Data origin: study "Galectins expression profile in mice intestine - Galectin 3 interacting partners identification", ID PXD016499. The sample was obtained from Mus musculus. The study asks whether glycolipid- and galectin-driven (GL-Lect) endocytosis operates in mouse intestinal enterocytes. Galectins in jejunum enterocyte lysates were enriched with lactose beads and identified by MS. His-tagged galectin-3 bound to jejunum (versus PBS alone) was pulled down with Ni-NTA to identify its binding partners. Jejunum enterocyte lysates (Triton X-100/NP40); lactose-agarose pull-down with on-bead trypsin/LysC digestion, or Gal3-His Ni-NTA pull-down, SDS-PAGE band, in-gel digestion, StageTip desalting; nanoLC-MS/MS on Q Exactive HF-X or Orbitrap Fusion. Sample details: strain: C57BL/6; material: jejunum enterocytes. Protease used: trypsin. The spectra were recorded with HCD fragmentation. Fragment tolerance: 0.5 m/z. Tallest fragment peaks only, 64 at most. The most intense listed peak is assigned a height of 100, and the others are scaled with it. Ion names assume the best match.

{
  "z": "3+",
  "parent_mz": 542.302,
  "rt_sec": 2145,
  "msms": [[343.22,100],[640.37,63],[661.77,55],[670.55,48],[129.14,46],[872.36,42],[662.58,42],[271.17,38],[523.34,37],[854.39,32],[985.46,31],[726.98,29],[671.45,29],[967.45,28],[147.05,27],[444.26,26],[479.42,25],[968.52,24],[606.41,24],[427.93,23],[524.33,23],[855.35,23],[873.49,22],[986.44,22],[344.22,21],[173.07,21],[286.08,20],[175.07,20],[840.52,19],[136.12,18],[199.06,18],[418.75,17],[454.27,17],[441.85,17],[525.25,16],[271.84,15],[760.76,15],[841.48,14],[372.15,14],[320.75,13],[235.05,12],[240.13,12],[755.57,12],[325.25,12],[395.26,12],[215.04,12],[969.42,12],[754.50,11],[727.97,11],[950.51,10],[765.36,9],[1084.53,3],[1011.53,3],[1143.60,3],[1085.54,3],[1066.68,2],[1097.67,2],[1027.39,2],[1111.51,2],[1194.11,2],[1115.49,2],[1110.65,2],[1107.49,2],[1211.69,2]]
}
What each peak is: [(129.14, "y1-H2O"), (147.05, "y1"), (173.07, "b2"), (271.17, "y5++"), (286.08, "b3"), (320.75, "y6++"), (325.25, "y3-H2O"), (343.22, "y3"), (444.26, "y4"), (606.41, "y11++"), (640.37, "y6"), (670.55, "y12++"), (726.98, "y13++"), (755.57, "y14++"), (840.52, "y8"), (854.39, "b8-H2O"), (872.36, "b8"), (873.49, "b8 M+1"), (967.45, "b9-H2O"), (985.46, "b9"), (986.44, "b9 M+1"), (1084.53, "b10"), (1085.54, "b10 M+1"), (1097.67, "y10"), (1211.69, "y11")]
Interpretation: DGLQNEKSIVPTPVK
Est. probability: 0.99
Calculated mass: 1623.8832 Da; Bonds covered: 12 of 14; Protein: Hydroxymethylglutaryl-CoA lyase, mitochondrial (Hmgcl, P38060); Location: 42-56; Protein's organism: Mus musculus